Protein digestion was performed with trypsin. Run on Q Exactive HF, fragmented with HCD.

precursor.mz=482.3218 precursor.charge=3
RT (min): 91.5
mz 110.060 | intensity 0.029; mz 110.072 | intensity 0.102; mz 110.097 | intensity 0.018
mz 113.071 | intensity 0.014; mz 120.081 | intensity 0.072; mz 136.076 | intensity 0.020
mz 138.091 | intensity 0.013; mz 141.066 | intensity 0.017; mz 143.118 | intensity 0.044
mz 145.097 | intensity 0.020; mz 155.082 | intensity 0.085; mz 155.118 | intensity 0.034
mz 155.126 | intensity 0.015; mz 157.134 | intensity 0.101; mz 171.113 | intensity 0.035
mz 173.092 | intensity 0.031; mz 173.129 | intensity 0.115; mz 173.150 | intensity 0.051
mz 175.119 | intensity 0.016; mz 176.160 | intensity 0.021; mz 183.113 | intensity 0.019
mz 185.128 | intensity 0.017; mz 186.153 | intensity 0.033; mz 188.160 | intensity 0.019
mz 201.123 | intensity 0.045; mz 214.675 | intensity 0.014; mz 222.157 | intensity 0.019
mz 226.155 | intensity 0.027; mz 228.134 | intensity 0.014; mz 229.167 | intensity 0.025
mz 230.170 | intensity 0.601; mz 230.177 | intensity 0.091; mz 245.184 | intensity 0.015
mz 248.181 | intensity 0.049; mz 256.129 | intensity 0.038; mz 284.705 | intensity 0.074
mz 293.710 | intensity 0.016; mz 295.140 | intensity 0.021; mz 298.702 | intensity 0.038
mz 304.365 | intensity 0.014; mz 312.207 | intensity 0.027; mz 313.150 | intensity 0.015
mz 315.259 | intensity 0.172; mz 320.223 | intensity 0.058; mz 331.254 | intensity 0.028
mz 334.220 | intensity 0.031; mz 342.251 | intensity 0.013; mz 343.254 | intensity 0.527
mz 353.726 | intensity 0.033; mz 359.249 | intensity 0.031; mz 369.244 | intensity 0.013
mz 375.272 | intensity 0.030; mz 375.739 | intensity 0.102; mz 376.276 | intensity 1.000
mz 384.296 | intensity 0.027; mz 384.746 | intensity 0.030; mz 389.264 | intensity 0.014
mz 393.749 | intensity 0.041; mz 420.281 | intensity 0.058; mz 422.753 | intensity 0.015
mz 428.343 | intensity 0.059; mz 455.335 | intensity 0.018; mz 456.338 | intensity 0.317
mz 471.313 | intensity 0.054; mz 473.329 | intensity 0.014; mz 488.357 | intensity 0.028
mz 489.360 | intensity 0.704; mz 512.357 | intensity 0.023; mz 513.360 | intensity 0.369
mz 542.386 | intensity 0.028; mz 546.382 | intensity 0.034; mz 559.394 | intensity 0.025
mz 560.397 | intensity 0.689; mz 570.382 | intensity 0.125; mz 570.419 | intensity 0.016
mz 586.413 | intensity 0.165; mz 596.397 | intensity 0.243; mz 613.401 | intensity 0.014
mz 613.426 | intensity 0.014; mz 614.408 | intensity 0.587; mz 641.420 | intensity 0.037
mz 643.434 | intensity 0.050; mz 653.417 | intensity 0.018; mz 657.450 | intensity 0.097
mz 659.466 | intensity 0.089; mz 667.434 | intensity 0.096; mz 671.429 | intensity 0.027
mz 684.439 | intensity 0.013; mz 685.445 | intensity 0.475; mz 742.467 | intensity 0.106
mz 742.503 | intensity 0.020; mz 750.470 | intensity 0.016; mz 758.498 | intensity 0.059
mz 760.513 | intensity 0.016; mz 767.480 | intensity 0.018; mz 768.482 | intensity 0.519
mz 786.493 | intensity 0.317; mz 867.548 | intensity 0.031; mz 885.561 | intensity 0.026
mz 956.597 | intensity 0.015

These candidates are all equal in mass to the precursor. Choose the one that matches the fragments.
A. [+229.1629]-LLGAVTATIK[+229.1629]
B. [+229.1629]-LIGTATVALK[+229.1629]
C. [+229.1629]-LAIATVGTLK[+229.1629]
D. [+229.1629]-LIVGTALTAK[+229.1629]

B

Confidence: confident, 99%
Peak identities: 376.276 is y1, 489.360 is y2, 245.184 is y2(2+), 560.397 is y3, 659.466 is y4, 760.513 is y5, 343.254 is b1, 456.338 is b2, 513.360 is b3, 614.408 is b4, 685.445 is b5, 786.493 is b6, 885.561 is b7, 956.597 is b8, 359.249 is y1-NH3, 542.386 is y3-H2O, 742.503 is y5-H2O, 596.397 is b4-H2O, 667.434 is b5-H2O, 768.482 is b6-H2O, 867.548 is b7-H2O, 315.259 is a1, 428.343 is a2, 586.413 is a4, 657.450 is a5, 758.498 is a6, 143.118 is internal-IG-CO, 145.097 is internal-TA-CO, 155.082 is internal-TA-H2O, 157.134 is internal-AL-CO, 171.113 is internal-IG, 173.092 is internal-TA, 173.129 is internal-TV-CO, 183.113 is internal-TV-H2O, 185.128 is internal-AL, 201.123 is internal-TV, 230.170 is intact tag
Another precursor seems to contribute: [+229.1629]-LQVTMPGIK[+229.1629]/3 at m/z 482.30, with 471.313 is b2, 546.382 is y3, 570.382 is b3, 643.434 is y4, 671.429 is b4